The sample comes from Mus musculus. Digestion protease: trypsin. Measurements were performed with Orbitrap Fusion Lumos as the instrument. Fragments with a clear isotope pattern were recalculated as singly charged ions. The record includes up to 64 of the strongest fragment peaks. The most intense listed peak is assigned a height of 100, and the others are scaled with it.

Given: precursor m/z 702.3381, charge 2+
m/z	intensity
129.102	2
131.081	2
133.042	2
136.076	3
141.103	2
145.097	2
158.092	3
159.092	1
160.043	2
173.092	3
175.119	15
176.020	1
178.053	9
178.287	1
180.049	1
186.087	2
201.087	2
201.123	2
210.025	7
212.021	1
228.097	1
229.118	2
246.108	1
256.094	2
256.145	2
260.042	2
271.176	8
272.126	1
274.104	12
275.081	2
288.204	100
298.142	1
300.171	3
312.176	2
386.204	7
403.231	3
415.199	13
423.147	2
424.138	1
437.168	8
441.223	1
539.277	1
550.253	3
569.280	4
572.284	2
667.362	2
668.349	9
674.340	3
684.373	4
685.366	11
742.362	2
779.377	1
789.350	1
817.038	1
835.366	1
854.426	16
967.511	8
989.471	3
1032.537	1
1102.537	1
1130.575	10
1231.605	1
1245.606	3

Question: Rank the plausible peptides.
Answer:
- [Carbamidomethyl]-TDYLWVQEHR, probable, 85%
- anything else, unlikely, 15%

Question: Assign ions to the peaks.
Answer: [(854.43, "y6"), (175.12, "y1"), (274.10, "b2"), (1130.58, "y8"), (668.35, "y5"), (437.17, "b3"), (967.51, "y7"), (569.28, "y4"), (1245.61, "y9"), (158.09, "y1-NH3"), (136.08, "imm. Y"), (550.25, "b4"), (131.08, "a1"), (256.09, "b2-H2O"), (312.18, "y2"), (246.11, "a2"), (159.09, "imm. W"), (441.22, "y3")]

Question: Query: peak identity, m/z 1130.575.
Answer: At m/z 1130.575: y8, corresponding to the last 8 residues (YLWVQEHR), charge 1+.

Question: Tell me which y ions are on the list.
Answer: y1, y2, y3, y4, y5, y6, y7, y8 and y9.

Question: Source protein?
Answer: Ott protein (Ott, Q62012), residues 402 to 411 (other genes whose proteins hold it: 13).

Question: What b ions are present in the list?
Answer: b2, b3 and b4.